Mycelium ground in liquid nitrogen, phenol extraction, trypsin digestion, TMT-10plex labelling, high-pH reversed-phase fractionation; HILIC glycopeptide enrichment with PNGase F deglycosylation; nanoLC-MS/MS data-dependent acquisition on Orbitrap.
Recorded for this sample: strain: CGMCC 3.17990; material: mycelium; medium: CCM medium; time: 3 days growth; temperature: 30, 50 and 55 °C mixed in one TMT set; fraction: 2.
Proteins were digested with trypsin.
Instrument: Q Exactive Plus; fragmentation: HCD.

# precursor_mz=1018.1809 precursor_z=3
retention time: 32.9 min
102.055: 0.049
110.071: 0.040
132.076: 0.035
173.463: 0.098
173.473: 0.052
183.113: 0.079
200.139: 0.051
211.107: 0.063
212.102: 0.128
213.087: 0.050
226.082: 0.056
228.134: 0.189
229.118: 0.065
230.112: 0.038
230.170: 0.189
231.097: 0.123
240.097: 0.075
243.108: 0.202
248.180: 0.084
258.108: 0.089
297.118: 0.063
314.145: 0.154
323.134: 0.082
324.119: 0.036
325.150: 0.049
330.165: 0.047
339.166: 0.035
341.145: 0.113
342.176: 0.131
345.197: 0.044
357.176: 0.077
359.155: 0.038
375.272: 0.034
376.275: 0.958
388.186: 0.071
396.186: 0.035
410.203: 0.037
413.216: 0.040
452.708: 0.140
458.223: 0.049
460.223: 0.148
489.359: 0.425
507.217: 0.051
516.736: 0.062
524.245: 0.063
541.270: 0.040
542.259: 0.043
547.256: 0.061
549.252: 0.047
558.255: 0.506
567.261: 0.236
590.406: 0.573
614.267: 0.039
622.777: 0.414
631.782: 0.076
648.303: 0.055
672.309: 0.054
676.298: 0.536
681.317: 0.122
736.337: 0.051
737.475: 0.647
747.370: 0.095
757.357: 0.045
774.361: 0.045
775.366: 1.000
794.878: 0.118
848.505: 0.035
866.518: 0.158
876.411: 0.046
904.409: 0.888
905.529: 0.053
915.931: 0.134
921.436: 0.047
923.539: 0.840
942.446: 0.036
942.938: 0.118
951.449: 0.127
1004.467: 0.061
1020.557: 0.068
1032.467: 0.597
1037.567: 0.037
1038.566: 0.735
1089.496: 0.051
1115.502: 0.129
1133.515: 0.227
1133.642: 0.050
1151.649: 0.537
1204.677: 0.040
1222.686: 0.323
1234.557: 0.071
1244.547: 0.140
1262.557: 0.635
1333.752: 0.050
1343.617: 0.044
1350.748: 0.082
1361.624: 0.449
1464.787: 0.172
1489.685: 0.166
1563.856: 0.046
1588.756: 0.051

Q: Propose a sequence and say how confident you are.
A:
1. [TMT6plex]-DDSEVEQTEVQVNQALDGEFTIK[TMT6plex] (confidence 99%)

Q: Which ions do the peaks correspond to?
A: 102.06 -> imm. E, 200.14 -> internal-VQ-CO, 211.11 -> internal-EV-H2O, 212.10 -> internal-QT-H2O, 213.09 -> internal-TE-H2O, 228.13 -> internal-VQ, 229.12 -> internal-EV, 230.11 -> internal-QT, 230.17 -> cleaved tag, 231.10 -> internal-TE, 240.10 -> internal-EQ-H2O, 243.11 -> internal-NQ, 258.11 -> internal-EQ, 314.15 -> internal-NQA, 330.17 -> internal-TEV, 339.17 -> internal-VEQ-H2O, 341.15 -> internal-EQT-H2O, 342.18 -> internal-QVN, 345.20 -> b1, 357.18 -> internal-VEQ, 359.16 -> internal-EQT, 376.28 -> y1, 413.22 -> internal-VNQA, 458.22 -> internal-VEQT, 460.22 -> b2, 489.36 -> y2, 547.26 -> b3, 590.41 -> y3, 648.30 -> a4, 676.30 -> b4, 737.48 -> y4, 747.37 -> a5, 757.36 -> b5-H2O, 775.37 -> b5, 848.51 -> y5-H2O, 866.52 -> y5, 876.41 -> a6, 904.41 -> b6, 905.53 -> y6-H2O, 923.54 -> y6, 1004.47 -> a7, 1020.56 -> y7-H2O, 1032.47 -> b7, 1038.57 -> y7, 1115.50 -> b8-H2O, 1133.52 -> b8, 1133.64 -> y8-H2O, 1151.65 -> y8, 1204.68 -> y9-H2O, 1222.69 -> y9, 1234.56 -> a9, 1244.55 -> b9-H2O, 1262.56 -> b9, 1343.62 -> b10-H2O, 1350.75 -> y10, 1361.62 -> b10, 1464.79 -> y11, 1489.69 -> b11, 1563.86 -> y12, 1588.76 -> b12